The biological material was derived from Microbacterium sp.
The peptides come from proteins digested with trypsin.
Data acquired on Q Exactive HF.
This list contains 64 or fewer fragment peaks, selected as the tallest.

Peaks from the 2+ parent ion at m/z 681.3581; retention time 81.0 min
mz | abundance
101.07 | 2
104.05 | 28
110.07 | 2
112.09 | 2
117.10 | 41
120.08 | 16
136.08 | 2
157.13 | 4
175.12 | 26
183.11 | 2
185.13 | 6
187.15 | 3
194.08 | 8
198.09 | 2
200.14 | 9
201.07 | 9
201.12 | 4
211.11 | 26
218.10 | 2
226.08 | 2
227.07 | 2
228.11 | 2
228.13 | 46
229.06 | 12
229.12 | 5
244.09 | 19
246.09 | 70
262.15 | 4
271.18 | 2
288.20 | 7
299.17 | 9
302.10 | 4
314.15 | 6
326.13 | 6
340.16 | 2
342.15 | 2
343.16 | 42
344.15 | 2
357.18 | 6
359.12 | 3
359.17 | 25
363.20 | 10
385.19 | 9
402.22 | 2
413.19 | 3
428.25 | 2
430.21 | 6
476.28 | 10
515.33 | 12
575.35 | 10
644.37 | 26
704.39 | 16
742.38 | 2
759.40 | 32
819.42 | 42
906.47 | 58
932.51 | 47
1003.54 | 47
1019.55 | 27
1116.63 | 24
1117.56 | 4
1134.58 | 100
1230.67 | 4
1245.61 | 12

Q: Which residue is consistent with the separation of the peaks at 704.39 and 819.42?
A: The gap equals 115.03 and corresponds to aspartate (D), which has a residue mass of 115.03.

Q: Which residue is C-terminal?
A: That is arginine (R).

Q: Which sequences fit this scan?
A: MNLALDEVLTSR (confidence 99%)

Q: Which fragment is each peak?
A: 104.05 is immonium M; 112.09 is immonium R-17; 175.12 is y_1; 218.10 is a_2; 229.06 is b_2-17; 246.09 is b_2; 262.15 is y_2; 299.17 is internal NLA; 326.13 is internal DEV-18; 342.15 is b_3-17; 344.15 is internal DEV; 359.17 is b_3; 363.20 is y_3; 402.22 is a_4; 413.19 is b_4-17; 430.21 is b_4; 476.28 is y_4; 575.35 is y_5; 704.39 is y_6; 819.42 is y_7; 932.51 is y_8; 1003.54 is y_9; 1116.63 is y_10; 1230.67 is y_11
Another precursor seems to contribute: VQDLFDENILR, charge 2, m/z 681.36; its peaks: 228.13 is b_2; 288.20 is y_2; 343.16 is b_3; 515.33 is y_4; 644.37 is y_5; 759.40 is y_6; 906.47 is y_7; 1019.55 is y_8; 1134.58 is y_9